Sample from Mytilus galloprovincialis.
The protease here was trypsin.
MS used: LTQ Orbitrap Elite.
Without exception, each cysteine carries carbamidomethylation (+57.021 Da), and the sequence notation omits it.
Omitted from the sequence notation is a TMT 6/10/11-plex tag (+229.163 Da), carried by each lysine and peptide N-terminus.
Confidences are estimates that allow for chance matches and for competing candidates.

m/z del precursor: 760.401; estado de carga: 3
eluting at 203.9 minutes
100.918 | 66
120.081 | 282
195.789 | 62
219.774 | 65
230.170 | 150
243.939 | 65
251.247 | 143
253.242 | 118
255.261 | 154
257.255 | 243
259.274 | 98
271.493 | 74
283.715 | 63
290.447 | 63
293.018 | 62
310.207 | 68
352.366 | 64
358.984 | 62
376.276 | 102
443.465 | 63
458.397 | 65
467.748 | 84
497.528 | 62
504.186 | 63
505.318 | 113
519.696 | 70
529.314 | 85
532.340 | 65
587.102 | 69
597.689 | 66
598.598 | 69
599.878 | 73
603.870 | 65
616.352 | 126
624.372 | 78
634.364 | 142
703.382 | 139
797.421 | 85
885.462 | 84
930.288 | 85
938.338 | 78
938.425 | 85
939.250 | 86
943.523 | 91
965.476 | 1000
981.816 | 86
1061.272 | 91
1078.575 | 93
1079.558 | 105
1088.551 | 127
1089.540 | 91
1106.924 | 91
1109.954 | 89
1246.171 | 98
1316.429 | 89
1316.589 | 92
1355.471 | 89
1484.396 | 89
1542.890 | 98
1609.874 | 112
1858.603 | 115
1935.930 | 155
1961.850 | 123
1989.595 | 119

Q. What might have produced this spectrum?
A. IADSSFDILGFSYEEK 0.99

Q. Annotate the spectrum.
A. immonium F = 120.08, intact tag = 230.17, y1 = 376.28, y2 = 505.32, b3 = 529.31, b4 = 616.35, y3 = 634.36, b5 = 703.38, y4 = 797.42, b7 = 965.48, b8 = 1078.58, y7 = 1088.55